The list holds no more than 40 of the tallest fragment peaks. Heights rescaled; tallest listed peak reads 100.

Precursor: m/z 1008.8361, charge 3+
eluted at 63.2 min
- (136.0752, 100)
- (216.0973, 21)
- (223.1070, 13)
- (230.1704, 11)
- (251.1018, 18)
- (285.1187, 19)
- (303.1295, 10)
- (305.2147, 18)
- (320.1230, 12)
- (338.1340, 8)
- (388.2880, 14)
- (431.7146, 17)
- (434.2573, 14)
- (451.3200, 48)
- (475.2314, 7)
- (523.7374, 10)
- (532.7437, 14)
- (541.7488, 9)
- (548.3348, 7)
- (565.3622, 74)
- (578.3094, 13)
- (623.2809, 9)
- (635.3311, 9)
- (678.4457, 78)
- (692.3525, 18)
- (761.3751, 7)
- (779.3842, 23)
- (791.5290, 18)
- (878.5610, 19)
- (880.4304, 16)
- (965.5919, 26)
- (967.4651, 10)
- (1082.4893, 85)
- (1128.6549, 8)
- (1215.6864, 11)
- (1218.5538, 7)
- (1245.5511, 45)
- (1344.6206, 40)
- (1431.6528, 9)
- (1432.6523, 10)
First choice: (tmtpro)-EGSGGSTSDYVSQSYSYSSILNK(tmtpro) (prob. 99%)
Mods: a TMTpro tag on the N-terminus and a TMTpro tag on K23; Formula: C118[13C]14H204N28[15N]4O48; Mass error: +0.3 ppm; Share of listed intensity explained: 89%; Backbone bonds with an ion: 19 of 22; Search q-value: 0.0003; Protein match: Ubiquitin carboxyl-terminal hydrolase 47 (USP47, Q96K76); Location: 160-182; Taxon: Homo sapiens; Neutral mass: 3023.486 Da; Order not shown by the fragments: G2-S3, Q13-Y15
Labelled peaks: 136.08 -> immonium Y, 1082.49 -> b9, 678.45 -> y3, 565.36 -> y2, 451.32 -> y1, 1245.55 -> b10, 1344.62 -> b11, 965.59 -> y6, 779.38 -> b6, 216.10 -> internal SQ, 878.56 -> y5, 285.12 -> internal SQS-H2O, 251.10 -> internal SY, 692.35 -> b5, 791.53 -> y4, 305.21 -> intact tag, 880.43 -> b7, 434.26 -> b1, 578.31 -> b3, 223.11 -> internal SY-CO, 320.12 -> internal SYS-H2O, 1215.69 -> y8, 967.47 -> b8, 303.13 -> internal SQS, 1432.65 -> b12 M+1, 635.33 -> b4, 1431.65 -> b12, 338.13 -> internal SYS, 1128.65 -> y7, 761.38 -> b6-H2O, 548.33 -> y2-NH3

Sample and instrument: Source organism: Homo sapiens. The sample: material: cells. Digest: trypsin. Dissociation method: HCD.